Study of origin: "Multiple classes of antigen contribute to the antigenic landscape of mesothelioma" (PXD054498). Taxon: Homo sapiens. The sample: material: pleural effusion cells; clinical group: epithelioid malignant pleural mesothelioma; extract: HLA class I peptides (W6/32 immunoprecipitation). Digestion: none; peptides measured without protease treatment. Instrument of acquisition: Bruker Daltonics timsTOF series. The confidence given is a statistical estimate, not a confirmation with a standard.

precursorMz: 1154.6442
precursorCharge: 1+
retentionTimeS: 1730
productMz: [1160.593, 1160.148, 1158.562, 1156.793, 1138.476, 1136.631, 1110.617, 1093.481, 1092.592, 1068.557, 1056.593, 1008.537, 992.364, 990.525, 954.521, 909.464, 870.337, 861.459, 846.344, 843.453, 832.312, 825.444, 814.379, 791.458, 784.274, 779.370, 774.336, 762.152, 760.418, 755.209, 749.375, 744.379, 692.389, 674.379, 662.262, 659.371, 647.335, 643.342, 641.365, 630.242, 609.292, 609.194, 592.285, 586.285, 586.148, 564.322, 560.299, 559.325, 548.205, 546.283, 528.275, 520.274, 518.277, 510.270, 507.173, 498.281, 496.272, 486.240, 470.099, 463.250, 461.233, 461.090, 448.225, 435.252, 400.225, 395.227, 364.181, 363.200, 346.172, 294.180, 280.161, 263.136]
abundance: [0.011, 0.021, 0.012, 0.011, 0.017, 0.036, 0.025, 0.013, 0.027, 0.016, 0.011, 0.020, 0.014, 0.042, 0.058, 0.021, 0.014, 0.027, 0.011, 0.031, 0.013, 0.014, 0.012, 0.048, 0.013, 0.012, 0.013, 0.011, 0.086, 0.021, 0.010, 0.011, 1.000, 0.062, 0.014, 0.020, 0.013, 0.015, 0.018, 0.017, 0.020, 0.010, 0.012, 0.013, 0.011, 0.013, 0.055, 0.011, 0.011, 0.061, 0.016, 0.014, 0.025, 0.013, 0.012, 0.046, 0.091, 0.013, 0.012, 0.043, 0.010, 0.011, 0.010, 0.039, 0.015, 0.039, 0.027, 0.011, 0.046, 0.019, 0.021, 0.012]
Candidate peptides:
1. VTYVPVTTFK - 99%
Modified residues: none
Formula: C56H87N11O15
Precursor error: -1.2 ppm
Explained intensity: 70%
Source protein: Large ribosomal subunit protein eL31 (RPL31, P62899)
Taxon: Homo sapiens
Order not shown by the fragments: V1-T2
Peak identities: 263.136 internal YV; 294.180 y2; 364.181 b3; 395.227 y3; 435.252 a4; 461.233 internal TYVP; 463.250 b4; 496.272 y4; 546.283 internal PVTTF; 560.299 b5; 641.365 b6-H2O; 659.371 b6; 674.379 y6-H2O; 692.389 y6; 760.418 b7; 791.458 y7; 843.453 b8-H2O; 861.459 b8; 954.521 y8; 990.525 b9-H2O; 1008.537 b9; 1136.631 precursor-H2O